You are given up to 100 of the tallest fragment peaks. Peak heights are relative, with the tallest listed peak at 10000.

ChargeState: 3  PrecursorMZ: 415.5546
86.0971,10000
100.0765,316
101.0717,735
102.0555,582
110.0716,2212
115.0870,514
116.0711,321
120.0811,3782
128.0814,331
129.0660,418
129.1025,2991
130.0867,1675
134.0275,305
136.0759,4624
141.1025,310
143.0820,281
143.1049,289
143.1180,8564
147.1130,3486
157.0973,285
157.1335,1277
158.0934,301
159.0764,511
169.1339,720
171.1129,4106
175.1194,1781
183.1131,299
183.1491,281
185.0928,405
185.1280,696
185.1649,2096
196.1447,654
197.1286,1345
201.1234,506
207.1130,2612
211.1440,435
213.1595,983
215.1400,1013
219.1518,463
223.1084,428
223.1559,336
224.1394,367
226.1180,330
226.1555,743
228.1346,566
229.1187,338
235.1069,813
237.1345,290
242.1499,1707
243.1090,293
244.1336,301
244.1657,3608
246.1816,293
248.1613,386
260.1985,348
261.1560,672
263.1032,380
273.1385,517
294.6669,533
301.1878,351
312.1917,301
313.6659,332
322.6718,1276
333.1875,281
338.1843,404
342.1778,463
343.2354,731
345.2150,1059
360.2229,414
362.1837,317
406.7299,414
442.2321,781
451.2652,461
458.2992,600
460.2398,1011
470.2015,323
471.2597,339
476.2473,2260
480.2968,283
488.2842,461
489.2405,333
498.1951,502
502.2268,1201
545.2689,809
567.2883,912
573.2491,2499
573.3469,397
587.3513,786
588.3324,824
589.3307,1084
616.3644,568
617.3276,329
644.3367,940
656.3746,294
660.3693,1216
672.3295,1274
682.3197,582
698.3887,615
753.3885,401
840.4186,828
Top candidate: TERDAVIDTPK, firm, 99%
Molecular formula: C52H89N15O20; Mass error: +0.9 ppm; Matched intensity: 28%; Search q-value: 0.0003; From protein: VWFA domain-containing protein (CELE_T19D12.4, O76836); Position in protein: 374-384; Precursor neutral mass: 1243.642 Da; Order taken from the database: T1-D4, A5-V6
Fragment ions:
- imm. L/I, 86.0971
- imm. E, 102.0555
- y1-H2O+, 129.1025
- y1-NH3+, 130.0867
- y1+, 147.1130
- y2-H2O+, 226.1555
- y2+, 244.1657
- y3+, 345.2150
- y4-H2O+, 442.2321
- y4+, 460.2398
- b4+, 502.2268
- a6+, 644.3367
- b6+, 672.3295

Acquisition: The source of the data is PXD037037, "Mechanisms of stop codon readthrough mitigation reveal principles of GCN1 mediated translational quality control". Species listed for the study: Caenorhabditis elegans and Homo sapiens. Digestion was done with trypsin. Acquired on Q Exactive HF with HCD.